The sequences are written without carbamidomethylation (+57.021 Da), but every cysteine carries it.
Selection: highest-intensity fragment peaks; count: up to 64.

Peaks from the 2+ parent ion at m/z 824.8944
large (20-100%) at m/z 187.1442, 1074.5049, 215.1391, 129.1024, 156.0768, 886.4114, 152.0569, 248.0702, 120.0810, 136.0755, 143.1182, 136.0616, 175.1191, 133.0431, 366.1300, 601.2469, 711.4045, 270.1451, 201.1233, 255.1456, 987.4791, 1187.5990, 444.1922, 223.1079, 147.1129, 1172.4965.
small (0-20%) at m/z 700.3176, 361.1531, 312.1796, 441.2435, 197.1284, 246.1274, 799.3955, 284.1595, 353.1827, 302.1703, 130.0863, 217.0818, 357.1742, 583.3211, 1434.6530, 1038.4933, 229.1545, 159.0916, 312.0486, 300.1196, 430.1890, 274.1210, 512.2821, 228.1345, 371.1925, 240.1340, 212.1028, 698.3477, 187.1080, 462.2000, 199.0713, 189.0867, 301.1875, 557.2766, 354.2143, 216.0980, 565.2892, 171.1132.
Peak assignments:
ion	m/z
y1 +H	156.08
y2 +V	255.15
y3 +V	354.21
y4 +S	441.24
y5 +A	512.28
y6 +A	583.32
y7 +D	698.35
y8 +T	799.40
y10 +TS	987.48
y11 +S	1074.50
y12 +L	1187.60
y14 +SC	1434.65
b2 +TL	215.14
b3 +S	302.17
b4 +C	462.20
b2-H2O	197.13
b3-H2O	284.16
b4-H2O	444.19
b5-H2O	557.28
a2	187.14
internal LSC	361.15
immonium C(cam)	133.04
Match: TLSCLSTSTDAASVVH
Match confidence: 0.99
Could also be: none found
PTMs: only the fixed ones
Chemical formula: C67H113N19O27S
Precursor mass error: -1.9 ppm
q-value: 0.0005
Order taken from the database: T1-L2, T7-S8

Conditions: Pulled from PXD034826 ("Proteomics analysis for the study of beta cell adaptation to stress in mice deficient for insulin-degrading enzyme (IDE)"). The material is from Mus musculus. Protease for the digest: trypsin. MS/MS acquired on timsTOF. The peak lists were processed by MaxQuant, which moves fragments of known charge to their 1+ m/z.